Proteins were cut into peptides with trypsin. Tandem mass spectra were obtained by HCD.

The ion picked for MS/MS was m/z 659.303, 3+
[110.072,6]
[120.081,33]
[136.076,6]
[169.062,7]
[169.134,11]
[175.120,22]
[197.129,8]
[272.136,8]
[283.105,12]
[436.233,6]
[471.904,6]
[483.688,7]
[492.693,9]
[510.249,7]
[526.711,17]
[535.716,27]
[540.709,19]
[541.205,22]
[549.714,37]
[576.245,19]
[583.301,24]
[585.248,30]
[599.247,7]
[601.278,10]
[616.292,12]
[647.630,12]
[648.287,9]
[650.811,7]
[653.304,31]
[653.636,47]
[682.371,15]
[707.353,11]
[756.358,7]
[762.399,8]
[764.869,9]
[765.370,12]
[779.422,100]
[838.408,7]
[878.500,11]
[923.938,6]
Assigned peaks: none
Sequence: no peptide assigned
Measured neutral mass: 1974.887 Da